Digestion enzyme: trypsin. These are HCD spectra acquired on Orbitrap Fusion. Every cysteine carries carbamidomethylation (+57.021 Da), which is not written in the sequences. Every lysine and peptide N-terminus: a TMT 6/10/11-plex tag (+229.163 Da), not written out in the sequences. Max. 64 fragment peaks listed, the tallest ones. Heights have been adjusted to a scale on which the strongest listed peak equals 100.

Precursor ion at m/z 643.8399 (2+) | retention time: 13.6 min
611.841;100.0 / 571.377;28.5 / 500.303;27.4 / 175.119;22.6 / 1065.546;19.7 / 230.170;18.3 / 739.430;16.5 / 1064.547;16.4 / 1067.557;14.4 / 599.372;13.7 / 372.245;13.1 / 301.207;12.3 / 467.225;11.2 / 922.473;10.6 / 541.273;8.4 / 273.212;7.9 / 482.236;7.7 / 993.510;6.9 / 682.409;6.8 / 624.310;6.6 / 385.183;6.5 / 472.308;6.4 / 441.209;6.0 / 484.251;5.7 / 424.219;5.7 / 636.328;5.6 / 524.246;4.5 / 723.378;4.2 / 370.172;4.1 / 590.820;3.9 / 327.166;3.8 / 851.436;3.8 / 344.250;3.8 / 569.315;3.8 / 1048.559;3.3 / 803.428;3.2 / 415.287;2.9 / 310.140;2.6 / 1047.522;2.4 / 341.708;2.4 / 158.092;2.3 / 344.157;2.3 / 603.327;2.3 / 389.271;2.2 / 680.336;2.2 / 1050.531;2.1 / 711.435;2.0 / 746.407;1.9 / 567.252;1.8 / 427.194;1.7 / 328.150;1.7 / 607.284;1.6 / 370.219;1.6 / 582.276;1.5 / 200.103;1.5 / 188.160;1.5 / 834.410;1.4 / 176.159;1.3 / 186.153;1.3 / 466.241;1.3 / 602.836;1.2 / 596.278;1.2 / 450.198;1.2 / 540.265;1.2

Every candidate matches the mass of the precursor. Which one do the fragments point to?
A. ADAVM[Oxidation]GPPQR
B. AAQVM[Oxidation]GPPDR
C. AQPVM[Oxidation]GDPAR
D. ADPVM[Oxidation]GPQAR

AAQVM[Oxidation]GPPDR (B).

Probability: 99%
Peak identities: {"611.841": "precursor-CH4SO^2", "571.377": "a4", "500.303": "b3", "175.119": "y1", "230.170": "whole tag", "739.430": "b6-CH4SO", "599.372": "b4", "372.245": "b2", "301.207": "b1", "467.225": "y4-NH3", "922.473": "y9-CH4SO", "541.273": "y5", "273.212": "a1", "682.409": "b5-CH4SO", "624.310": "y6-CH4SO", "385.183": "y7-H2O^2", "472.308": "a3", "484.251": "y4", "524.246": "y5-NH3", "723.378": "y7-CH4SO", "370.172": "y3-NH3", "851.436": "y8-CH4SO", "344.250": "a2", "1048.559": "b9-CH4SO", "803.428": "b6", "310.140": "PPD internal", "158.092": "y1-NH3", "746.407": "b5", "466.241": "y4-H2O"}